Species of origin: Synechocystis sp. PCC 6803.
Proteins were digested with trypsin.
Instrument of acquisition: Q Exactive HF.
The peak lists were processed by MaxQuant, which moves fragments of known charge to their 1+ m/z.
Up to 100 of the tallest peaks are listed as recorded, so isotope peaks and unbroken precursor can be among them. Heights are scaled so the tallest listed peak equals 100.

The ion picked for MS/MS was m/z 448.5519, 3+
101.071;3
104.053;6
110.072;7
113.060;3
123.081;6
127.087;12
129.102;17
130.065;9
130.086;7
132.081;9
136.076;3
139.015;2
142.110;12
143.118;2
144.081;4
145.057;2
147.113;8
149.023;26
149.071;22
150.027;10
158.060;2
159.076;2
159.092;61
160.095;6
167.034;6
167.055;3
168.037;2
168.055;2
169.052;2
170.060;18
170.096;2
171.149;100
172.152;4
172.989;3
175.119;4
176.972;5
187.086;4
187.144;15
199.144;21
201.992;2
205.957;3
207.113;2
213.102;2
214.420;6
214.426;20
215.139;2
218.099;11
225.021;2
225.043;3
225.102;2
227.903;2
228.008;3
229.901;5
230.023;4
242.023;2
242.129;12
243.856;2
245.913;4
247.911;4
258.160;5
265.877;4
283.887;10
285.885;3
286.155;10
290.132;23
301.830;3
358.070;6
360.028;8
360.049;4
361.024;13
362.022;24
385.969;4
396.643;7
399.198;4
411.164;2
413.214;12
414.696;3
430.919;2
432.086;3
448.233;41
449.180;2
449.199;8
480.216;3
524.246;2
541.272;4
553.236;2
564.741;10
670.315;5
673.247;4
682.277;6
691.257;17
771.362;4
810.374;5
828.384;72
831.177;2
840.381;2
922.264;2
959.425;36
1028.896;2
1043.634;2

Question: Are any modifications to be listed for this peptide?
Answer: None to report.

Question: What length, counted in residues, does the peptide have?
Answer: Residue count: 11.

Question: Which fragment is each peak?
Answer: {"101.071": "imm. Q", "104.053": "imm. M", "110.072": "imm. H", "129.102": "y1-H2O", "130.086": "y1-NH3", "147.113": "y1", "159.076": "int. GT", "159.092": "imm. W", "160.095": "imm. W iso1", "171.149": "a2", "172.152": "a2 iso1", "199.144": "b2", "207.113": "y3++", "258.160": "int. VW-CO", "286.155": "int. VW", "413.214": "y3", "414.696": "y7++", "480.216": "y8++", "524.246": "y4-NH3", "541.272": "y4", "564.741": "y9-NH3++", "670.315": "y5", "771.362": "y6", "810.374": "y7-H2O", "828.384": "y7", "959.425": "y8"}

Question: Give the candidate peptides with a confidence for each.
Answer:
1) VVWMGTEQHEK [very high, 99%]